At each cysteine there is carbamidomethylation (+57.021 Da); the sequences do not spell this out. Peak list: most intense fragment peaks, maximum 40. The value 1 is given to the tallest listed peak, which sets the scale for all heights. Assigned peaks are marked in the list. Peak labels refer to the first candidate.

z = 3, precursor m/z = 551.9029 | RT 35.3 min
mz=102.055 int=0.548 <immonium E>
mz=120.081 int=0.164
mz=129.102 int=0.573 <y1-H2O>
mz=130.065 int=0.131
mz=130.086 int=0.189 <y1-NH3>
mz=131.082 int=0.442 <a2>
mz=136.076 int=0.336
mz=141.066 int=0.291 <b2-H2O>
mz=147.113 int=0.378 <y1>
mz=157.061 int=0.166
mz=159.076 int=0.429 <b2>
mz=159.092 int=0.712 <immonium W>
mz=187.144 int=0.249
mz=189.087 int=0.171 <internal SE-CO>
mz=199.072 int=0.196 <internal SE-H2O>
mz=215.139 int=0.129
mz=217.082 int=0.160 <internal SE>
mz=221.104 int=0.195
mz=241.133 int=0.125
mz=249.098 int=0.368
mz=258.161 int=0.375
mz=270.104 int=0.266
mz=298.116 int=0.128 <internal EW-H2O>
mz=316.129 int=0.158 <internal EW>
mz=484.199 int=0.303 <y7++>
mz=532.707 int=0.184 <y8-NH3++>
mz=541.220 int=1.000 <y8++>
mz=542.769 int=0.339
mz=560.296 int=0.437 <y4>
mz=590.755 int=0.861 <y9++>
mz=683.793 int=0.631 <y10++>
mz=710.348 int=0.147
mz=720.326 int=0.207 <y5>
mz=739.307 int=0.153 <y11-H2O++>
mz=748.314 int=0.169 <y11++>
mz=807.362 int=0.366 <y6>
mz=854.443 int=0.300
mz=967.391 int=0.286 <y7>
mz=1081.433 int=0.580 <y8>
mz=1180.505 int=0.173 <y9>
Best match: ASEWVNCSCPRCK
Confidence in the match: very strong
Elemental formula: C66H104N22O22S3
Error: +0.7 ppm
Share of listed intensity explained: 75%
Bond coverage: 9 of 12
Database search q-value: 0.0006
Protein: Leucine--tRNA ligase, mitochondrial (LARS2, Q15031)
Protein's organism: Homo sapiens
Neutral mass: 1652.687 Da
Specificity: one end was not made by the enzyme
Stretches of unproven order: A1-S2, P10-C12

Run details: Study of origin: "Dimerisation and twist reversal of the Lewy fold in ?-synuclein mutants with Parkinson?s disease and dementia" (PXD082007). Biological source: Homo sapiens. Recorded for this sample: material: brain; extract: sarkosyl-insoluble fraction; method: label-free LC-MS/MS, Q Exactive Plus. Digestion enzyme: trypsin. The fragments were produced by HCD.